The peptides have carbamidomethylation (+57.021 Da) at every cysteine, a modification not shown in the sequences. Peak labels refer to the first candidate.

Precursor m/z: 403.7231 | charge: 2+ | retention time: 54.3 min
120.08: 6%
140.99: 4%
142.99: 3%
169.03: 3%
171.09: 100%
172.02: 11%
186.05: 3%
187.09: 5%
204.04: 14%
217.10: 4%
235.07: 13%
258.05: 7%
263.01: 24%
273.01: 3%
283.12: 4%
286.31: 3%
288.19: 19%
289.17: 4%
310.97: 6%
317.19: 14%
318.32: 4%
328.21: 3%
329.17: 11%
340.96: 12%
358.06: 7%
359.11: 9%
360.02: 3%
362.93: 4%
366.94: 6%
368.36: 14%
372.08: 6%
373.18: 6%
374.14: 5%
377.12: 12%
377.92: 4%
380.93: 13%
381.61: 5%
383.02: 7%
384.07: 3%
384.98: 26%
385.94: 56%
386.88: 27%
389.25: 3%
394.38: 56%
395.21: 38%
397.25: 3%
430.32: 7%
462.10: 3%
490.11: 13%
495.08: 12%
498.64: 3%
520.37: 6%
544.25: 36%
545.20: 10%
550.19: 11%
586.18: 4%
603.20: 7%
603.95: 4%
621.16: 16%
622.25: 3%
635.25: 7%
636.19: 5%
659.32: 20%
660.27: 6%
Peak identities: y2-H2O at 186.05, y2 at 204.04, a2 at 235.07, b2 at 263.01, y3 at 317.19, b3-H2O at 359.11, b3 at 377.12, b3 M+1 at 377.92, parent-H2O^2 at 394.38, y4 at 430.32, b4 at 490.11, y5 at 544.25, y5 M+1 at 545.20, b5-NH3 at 586.18, b5 at 603.20, y6 at 659.32, b6 at 660.27
Top hit: FDNILGK, very strong
Monoisotopic mass: 805.4334 Da | Mass error: -2.2 ppm | Explained intensity: 33% | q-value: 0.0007 | Observed mass: 805.432 Da | Order taken from the database: none

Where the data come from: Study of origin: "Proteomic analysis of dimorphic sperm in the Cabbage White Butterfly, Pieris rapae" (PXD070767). Source species: Pieris rapae rapae. Sperm from ejaculatory duct separated by panning in PBS with protease inhibitor, pelleted; tryptic peptides on 50 cm PepMap C18, 240 min gradient, Orbitrap Fusion Lumos DDA positive mode, CID MS2; label-free quantification in Proteome Discoverer 2.4. Protease: trypsin. Spectra were acquired by CID fragmentation; the instrument was Orbitrap Fusion Lumos. Fragments were measured at unit resolution, so match them within 0.5 m/z.